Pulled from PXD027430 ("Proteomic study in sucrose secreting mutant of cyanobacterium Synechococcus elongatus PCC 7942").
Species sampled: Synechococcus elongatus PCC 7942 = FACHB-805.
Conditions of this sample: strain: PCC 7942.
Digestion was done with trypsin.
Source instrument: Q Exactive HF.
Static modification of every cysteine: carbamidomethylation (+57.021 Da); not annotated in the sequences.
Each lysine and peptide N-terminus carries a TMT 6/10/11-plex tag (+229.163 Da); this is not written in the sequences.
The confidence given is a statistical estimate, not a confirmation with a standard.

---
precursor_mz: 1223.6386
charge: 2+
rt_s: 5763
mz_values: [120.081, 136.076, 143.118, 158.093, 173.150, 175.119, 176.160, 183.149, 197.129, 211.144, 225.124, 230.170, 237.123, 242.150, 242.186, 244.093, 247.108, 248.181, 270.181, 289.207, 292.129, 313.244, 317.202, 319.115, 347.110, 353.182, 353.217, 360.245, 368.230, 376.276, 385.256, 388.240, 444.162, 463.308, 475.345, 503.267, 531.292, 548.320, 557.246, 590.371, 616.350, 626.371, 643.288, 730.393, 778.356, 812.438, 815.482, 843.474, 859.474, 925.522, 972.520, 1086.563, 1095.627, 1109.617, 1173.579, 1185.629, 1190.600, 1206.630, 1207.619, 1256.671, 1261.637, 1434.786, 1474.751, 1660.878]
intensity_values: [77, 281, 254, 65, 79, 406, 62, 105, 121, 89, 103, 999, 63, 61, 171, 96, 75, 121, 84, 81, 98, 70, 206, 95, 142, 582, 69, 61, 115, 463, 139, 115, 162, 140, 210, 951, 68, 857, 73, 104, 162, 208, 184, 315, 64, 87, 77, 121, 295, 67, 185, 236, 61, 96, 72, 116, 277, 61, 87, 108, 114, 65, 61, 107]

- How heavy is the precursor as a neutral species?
  Taking the proton mass 1.00728 off the m/z and then multiplying by 2 gives 2445.263 Da.

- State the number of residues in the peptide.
  It contains 19 residues.

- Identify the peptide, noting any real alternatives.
  SADINLENVAPPWFDYPLR - confident

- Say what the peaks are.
  y1 +R at 175.119; y3 +PL at 385.256; y4 +Y at 548.320; y9 at 1190.600; y10 +A at 1261.637; y12 +NV at 1474.751; b1 +S at 317.202; b2 +A at 388.240; b3 +D at 503.267; b4 +I at 616.350; b5 +N at 730.393; b6 +L at 843.474; b7 +E at 972.520; b8 +N at 1086.563; b9 +V at 1185.629; b10 +A at 1256.671; y1-NH3 at 158.093; y3-NH3 at 368.230; y4-NH3 at 531.292; y9-NH3 at 1173.579; a1 at 289.207; a2 at 360.245; a6 at 815.482; int PL-CO at 183.149; int PL at 211.144; int EN at 244.093; int PPWFD at 643.288; immonium F at 120.081; immonium Y at 136.076; tag ion at 230.170

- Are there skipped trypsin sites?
  None.

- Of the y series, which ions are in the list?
  y1, y3, y4, y9, y10 and y12.